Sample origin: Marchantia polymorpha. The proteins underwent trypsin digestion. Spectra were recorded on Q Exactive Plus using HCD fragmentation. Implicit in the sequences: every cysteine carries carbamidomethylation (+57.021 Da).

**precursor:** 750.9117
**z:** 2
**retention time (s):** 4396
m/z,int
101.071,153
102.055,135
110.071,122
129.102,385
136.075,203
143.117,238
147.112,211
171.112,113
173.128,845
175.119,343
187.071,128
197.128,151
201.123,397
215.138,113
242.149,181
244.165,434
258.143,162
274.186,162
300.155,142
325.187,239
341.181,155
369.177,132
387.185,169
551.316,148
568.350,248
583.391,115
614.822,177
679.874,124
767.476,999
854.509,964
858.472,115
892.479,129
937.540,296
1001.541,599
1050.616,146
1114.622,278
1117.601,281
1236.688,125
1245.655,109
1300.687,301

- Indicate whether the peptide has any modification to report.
  Yes, the following: oxidation on M6.

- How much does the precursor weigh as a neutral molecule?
  Subtract 1.00728 from the m/z and multiply the result by 2: 1499.809 Da.

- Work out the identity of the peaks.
  Imm-E at 102.055; a2 at 173.128; y1 at 175.119; internal-GE at 187.071; b2 at 201.123; b3 at 258.143; y2 at 274.186; internal-GEL at 300.155; b4-H2O at 369.177; b4 at 387.185; y5 at 583.391; y7 at 767.476; y8 at 854.509; y9-CH4SO at 937.540; y9 at 1001.541; y10 at 1114.622; y12-CH4SO at 1236.688; y12 at 1300.687

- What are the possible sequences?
    TVGELM(ox)SPSPLVVR, probability 99%

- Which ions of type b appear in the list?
  b2, b3 and b4.